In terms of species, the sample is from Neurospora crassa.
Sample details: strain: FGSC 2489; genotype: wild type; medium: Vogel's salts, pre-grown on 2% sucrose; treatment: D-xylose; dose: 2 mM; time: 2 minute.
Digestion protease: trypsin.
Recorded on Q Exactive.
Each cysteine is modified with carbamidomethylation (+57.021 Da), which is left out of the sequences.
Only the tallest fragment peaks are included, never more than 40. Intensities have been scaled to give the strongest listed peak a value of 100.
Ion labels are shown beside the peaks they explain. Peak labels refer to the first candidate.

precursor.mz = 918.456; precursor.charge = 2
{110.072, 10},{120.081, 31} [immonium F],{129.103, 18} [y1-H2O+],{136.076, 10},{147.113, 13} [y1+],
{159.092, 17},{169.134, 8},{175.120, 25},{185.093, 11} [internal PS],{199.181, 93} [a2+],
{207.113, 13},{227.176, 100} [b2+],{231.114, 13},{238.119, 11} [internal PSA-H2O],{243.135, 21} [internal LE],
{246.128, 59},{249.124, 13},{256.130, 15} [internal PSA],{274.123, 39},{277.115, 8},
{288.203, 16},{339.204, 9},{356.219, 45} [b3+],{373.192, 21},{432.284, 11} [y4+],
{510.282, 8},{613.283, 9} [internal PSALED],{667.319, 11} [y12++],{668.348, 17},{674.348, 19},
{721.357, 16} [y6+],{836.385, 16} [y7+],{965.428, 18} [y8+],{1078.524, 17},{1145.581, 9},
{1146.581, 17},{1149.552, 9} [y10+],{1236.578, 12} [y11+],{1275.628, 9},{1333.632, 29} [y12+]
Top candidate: LLEFPSALEDCETAIK
Certainty: confident, 99%
Modified residues: only the fixed ones; Molecular formula: C81H130N18O28S; Calculated monoisotopic mass: 1834.9023 Da; Backbone bonds with an ion: 10 of 15; Protein: Heat shock protein STI1 (NCU00714, Q7SET2); Residues: 433-448